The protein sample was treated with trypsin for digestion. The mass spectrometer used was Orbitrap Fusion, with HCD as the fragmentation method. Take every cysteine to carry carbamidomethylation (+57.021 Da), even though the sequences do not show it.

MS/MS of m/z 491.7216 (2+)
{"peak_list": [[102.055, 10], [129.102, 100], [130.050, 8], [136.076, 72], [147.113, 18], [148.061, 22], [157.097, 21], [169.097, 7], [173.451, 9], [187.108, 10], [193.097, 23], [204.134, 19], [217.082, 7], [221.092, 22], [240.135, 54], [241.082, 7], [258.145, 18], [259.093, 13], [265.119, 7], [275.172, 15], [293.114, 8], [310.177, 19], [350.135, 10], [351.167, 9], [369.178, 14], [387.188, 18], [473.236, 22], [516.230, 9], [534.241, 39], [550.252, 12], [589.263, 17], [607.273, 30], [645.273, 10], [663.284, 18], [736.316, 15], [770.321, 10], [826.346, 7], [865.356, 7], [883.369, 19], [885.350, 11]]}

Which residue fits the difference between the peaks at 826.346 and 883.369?
The separation is 57.023, consistent with glycine (G) at residue mass 57.021.

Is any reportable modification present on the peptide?
Nope.

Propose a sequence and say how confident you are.
* VGYEKEEE | confident, 99%

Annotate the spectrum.
129.102 a2
136.076 immonium Y
240.135 EK-H2O internal
534.241 y4
193.097 GY-CO internal
221.092 GY internal
148.061 y1
157.097 b2
883.369 y7
663.284 y5
258.145 EK internal
387.188 EKE internal
369.178 EKE-H2O internal
259.093 y2-H2O
550.252 YEKE internal
102.055 immonium E
645.273 y5-H2O
350.135 GYE internal
516.230 y4-H2O
130.050 y1-H2O
293.114 YE internal
826.346 y6
865.356 y7-H2O
265.119 YE-CO internal

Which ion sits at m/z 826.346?
m/z: 826.346 | Ion: y6 | Description: the last 6 residues (YEKEEE), charge 1+